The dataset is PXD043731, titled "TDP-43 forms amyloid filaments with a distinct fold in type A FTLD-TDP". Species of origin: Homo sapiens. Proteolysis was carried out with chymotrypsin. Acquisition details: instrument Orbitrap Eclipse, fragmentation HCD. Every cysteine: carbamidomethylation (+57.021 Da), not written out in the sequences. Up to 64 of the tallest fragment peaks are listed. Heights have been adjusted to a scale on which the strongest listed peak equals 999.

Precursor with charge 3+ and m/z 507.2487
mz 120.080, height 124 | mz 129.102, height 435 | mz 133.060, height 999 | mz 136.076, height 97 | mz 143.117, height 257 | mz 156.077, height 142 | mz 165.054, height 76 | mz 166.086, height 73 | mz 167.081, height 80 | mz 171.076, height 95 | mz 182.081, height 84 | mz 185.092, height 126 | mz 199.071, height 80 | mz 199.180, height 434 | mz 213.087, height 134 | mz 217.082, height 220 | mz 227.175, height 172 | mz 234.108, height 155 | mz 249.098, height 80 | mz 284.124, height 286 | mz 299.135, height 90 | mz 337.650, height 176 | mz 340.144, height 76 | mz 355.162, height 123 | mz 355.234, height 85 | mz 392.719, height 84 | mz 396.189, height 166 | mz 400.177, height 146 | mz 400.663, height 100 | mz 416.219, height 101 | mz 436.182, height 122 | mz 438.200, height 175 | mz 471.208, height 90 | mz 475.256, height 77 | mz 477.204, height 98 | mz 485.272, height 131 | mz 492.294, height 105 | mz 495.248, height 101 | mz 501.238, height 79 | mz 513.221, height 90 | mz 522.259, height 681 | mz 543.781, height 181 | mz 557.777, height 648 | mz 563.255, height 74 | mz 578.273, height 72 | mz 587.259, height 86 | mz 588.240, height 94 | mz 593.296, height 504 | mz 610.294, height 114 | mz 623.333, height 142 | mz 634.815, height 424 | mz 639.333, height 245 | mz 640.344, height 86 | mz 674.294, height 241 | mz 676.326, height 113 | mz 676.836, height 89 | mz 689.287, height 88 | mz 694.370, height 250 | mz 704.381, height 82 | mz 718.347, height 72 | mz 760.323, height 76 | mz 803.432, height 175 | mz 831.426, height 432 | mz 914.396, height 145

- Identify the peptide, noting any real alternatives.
  LLQHMAHPDAATTN
Probability correct: 99%

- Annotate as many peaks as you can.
  y1+ (133.060), internal-PD-CO (185.092), a2+ (199.180), internal-PD (213.087), y2-NH3+ (217.082), b2+ (227.175), y2+ (234.108), internal-PDA (284.124), internal-HMA (340.144), internal-PDAA (355.162), b3+ (355.234), b7++ (416.219), internal-HMAH (477.204), b4+ (492.294), b9++ (522.259), b10++ (557.777), b11++ (593.296), b5+ (623.333), b12-H2O++ (634.815), b6+ (694.370), a7+ (803.432), b7+ (831.426)

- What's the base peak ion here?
  m/z 133.060 corresponds to y1+, i.e. the last residue (N), charge 1+.

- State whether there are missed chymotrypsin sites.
  2 in total, after L1 and L2.

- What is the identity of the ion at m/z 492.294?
  It is b4+ at m/z 492.294: the first 4 residues (LLQH), charge 1+.